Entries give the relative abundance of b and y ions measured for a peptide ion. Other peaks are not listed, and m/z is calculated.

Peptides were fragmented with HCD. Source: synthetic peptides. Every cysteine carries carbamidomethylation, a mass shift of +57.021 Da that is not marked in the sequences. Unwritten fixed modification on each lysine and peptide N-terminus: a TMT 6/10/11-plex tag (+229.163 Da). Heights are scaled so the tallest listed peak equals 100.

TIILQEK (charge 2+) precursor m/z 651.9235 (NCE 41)
331.2179:100 "b(1)"
376.2757:46 "y(1)"
444.3019:95 "b(2)"
505.3183:31 "y(2)"
557.3860:71 "b(3)"
633.3769:32 "y(3)"
670.4701:30 "b(4)"
746.4610:35 "y(4)"
798.5287:13 "b(5)"
859.5450:17 "y(5)"
927.5712:5 "b(6)"
972.6291:6 "y(6)"

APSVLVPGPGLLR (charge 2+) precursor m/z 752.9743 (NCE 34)
175.1190:30 "y(1)"
288.2030:2 "y(2)"
301.2073:76 "b(1)"
398.2601:3 "b(2)"
401.2871:1 "y(3)"
458.3085:1 "y(4)"
485.2921:10 "b(3)"
554.3478:2 "y(11)++"
555.3613:8 "y(5)"
584.3605:27 "b(4)"
612.3828:4 "y(6)"
697.4446:46 "b(5)"
709.4355:61 "y(7)"
796.5130:40 "b(6)"
808.5040:14 "y(8)"
921.5880:17 "y(9)"
950.5872:4 "b(8)"
1020.6564:6 "y(10)"
1104.6615:1 "b(10)"
1107.6885:8 "y(11)"
1204.7412:100 "y(12)"
1217.7455:1 "b(11)"

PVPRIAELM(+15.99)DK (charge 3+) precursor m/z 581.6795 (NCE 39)
319.6727:2 "y(3)++"
340.2263:29 "b(4)++"
376.2757:100 "y(1)"
396.7683:3 "b(5)++"
426.2914:58 "b(2)"
432.2869:6 "b(6)++"
491.3027:39 "y(2)"
496.8082:43 "b(7)++"
553.3502:9 "b(8)++"
626.8679:3 "b(9)++"
638.3381:6 "y(3)"
659.3735:5 "y(9)++"
684.3813:9 "b(10)++"
751.4221:5 "y(4)"
992.6090:4 "b(7)"

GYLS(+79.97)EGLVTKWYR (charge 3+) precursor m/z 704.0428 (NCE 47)
175.1190:100 "y(1)"
287.1917:74 "b(1)"
338.1823:22 "y(2)"
450.2550:81 "b(2)"
491.7872:6 "y(5)++"
524.2616:23 "y(3)"
541.3214:6 "y(6)++"
563.3391:29 "b(3)"
626.3742:13 "y(8)++"
690.8955:2 "y(9)++"
881.5195:6 "y(4)"
982.5671:12 "y(5)"
1081.6356:7 "y(6)"
1251.7411:6 "y(8)"

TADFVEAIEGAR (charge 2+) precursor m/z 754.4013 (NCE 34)
175.1190:37 "y(1)"
246.1561:2 "y(2)"
303.1775:70 "y(3)"
331.2179:32 "b(1)"
402.2550:16 "b(2)"
432.2201:6 "y(4)"
517.2819:100 "b(3)"
545.3042:5 "y(5)"
616.3413:39 "y(6)"
664.3503:25 "b(4)"
745.3839:62 "y(7)"
763.4188:26 "b(5)"
844.4523:14 "y(8)"
892.4614:38 "b(6)"
963.4985:42 "b(7)"
991.5208:65 "y(9)"
1076.5825:15 "b(8)"
1106.5476:13 "y(10)"
1177.5848:26 "y(11)"
1205.6251:22 "b(9)"
1262.6466:6 "b(10)"
1333.6837:9 "b(11)"

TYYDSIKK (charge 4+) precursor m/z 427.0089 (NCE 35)
350.2304:1 "y(5)+++"
367.2704:38 "y(2)++"
376.2757:32 "y(1)"
423.8125:21 "y(3)++"
467.3285:94 "y(4)++"
494.2812:100 "b(2)"
524.8420:67 "y(5)++"
606.3737:28 "y(6)++"
657.3445:3 "b(3)"
733.5336:3 "y(2)"

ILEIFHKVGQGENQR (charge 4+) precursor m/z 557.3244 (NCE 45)
175.1190:13 "y(1)"
303.1775:3 "y(2)"
343.2543:32 "b(1)"
417.2205:9 "y(3)"
447.2883:2 "b(7)+++"
456.3383:35 "b(2)"
491.7998:2 "b(6)++"
546.2631:2 "y(4)"
585.3809:100 "b(3)"
603.2845:10 "y(5)"
622.8491:12 "y(9)++"
691.3785:6 "y(10)++"
698.4650:39 "b(4)"
731.3431:4 "y(6)"
764.9127:2 "y(11)++"
788.3646:21 "y(7)"
845.5334:19 "b(5)"
887.4330:16 "y(8)"
942.5181:1 "y(14)++"

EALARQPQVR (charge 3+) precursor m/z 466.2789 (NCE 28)
175.1190:72 "y(1)"
250.1530:19 "y(4)++"
274.1874:5 "y(2)"
359.2128:14 "b(1)"
385.7397:100 "b(5)++"
392.2328:3 "y(6)++"
402.2459:3 "y(3)"
427.7514:4 "y(7)++"
430.2499:25 "b(2)"
449.7690:47 "b(6)++"
484.2934:6 "y(8)++"
498.2954:6 "b(7)++"
499.2987:75 "y(4)"
519.8120:37 "y(9)++"
543.3340:37 "b(3)"
562.3247:68 "b(8)++"
611.8589:64 "b(9)++"
614.3711:13 "b(4)"
627.3573:25 "y(5)"